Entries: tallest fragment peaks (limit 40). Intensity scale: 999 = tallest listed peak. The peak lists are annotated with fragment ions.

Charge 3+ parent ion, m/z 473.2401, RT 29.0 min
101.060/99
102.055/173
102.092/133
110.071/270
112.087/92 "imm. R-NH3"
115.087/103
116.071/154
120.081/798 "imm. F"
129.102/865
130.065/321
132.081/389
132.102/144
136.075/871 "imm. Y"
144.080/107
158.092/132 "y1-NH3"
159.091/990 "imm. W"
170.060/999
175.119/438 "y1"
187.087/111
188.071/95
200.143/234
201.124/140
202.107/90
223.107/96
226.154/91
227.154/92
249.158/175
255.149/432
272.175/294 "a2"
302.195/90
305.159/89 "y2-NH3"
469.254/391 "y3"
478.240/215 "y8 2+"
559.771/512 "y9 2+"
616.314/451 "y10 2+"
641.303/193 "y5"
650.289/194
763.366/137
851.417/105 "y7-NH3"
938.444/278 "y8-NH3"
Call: WLYSARGDFFR, probability 99%
Precursor error: +3.2 ppm | Explained intensity: 50% | From protein: Transferrin receptor protein 1 (TFRC, P02786) | Measured neutral mass: 1416.698 Da | Order not fixed by the main ion series: S4-R6, G7-D8

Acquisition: Species of origin: Homo sapiens. The sample: strain: EBV-transformed B-lymphoblastoid cell line; material: cells; medium: RPMI with 10% fetal calf serum; extract: HLA-DQ bound peptides, anti-DQ affinity purification and acid elution; method: nano-LC C18, Q Exactive data-dependent acquisition, positive mode. Fragmentation was carried out by HCD.